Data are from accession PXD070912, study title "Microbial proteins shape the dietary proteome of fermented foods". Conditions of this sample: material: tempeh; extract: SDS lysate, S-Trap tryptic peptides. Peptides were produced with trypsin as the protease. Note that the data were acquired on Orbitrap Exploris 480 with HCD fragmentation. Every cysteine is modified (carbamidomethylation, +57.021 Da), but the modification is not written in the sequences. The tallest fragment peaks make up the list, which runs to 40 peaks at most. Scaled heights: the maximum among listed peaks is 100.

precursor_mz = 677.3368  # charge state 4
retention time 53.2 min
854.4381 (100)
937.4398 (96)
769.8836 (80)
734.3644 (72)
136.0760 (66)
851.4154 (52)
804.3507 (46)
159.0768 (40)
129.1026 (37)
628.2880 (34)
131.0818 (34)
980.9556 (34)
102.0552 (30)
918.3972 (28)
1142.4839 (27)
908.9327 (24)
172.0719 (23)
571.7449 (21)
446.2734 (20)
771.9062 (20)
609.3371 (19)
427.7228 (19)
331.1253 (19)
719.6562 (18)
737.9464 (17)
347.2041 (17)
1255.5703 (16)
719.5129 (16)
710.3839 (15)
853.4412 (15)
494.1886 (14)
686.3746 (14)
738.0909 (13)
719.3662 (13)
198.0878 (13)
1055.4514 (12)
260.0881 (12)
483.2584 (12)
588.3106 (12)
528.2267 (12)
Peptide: GNVEKQTDEYGNPVHAASVTYVATR [0.90]
Elemental formula: C116H180N34O41
Mass error: +5.0 ppm
Stretches of unproven order: G1-N2, V3-E9, G11-N12, P13-V14, H15-V19, A23-R25
Matched peaks:
* 136.0760 = imm. Y
* 102.0552 = imm. E
* 172.0719 = b2
* 446.2734 = y4
* 771.9062 = y15^2
* 609.3371 = y5
* 347.2041 = y3
* 710.3839 = y6
* 853.4412 = y16^2
* 686.3746 = y13^2
* 588.3106 = y11^2